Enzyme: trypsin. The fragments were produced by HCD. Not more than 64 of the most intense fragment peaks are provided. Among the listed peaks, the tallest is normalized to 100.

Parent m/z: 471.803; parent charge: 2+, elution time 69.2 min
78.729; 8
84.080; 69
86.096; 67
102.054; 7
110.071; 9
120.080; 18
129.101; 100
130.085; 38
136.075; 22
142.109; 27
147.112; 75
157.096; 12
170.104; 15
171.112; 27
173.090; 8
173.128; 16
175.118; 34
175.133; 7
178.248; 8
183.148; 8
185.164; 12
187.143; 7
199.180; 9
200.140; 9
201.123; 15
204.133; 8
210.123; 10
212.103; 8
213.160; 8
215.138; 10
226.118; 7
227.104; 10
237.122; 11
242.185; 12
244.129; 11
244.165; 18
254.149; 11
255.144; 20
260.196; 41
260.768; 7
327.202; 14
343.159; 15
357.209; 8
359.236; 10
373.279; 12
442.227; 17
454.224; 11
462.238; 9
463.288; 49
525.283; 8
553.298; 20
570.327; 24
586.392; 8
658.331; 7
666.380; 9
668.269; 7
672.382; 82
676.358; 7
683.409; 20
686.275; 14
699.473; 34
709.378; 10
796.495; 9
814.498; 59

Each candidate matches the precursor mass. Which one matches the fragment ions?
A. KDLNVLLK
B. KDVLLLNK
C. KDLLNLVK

A, namely KDLNVLLK. Matched ions (b and y): 11 for A, 6 for B and 7 for C.

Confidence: very high
Fragment ions:
ion	m/z
Imm-K-NH3	84.08
Imm-L/I	86.10
y1-H2O	129.10
y1-NH3	130.09
y1	147.11
internal VL-CO	185.16
internal VL	213.16
b2-H2O	226.12
b2-NH3	227.10
y2-H2O	242.19
b2	244.13
y2	260.20
internal LNV	327.20
internal DLN	343.16
b3	357.21
y3	373.28
internal DLNV	442.23
b4-NH3	454.22
prec-NH3 2+	463.29
b5-NH3	553.30
b5	570.33
y5	586.39
b6-NH3	666.38
b6	683.41
y6	699.47
b7	796.50
y7	814.50